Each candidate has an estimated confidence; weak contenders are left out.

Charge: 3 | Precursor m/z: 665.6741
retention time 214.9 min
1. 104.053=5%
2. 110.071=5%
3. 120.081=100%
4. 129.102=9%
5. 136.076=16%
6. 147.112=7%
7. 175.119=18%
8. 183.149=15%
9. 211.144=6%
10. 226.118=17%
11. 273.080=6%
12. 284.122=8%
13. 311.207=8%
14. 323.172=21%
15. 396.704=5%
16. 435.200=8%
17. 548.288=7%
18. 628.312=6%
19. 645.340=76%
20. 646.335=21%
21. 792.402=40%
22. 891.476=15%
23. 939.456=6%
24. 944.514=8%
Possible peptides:
* AGPLPADSFTFVFPIMER (probable)
Modified residues: none; Molecular formula: C94H139N21O25S; Monoisotopic mass: 1993.9972 Da; Precursor error: +1.7 ppm; Observed mass: 1994.000 Da
Ion assignments:
m/z 175.119: y(1)
m/z 435.200: y(3)
m/z 548.288: y(4)
m/z 645.340: y(5)
m/z 323.172: y(5)++
m/z 792.402: y(6)
m/z 396.704: y(6)++
m/z 891.476: y(7)
m/z 226.118: b(3)
m/z 628.312: y(5)-NH3
m/z 939.456: b(10)-H2O
m/z 183.149: int PL-CO
m/z 211.144: int PL
m/z 284.122: int PAD
m/z 104.053: imm(M)
m/z 120.081: imm(F)

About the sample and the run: Protein digestion was performed with trypsin. Acquisition was done on Q Exactive.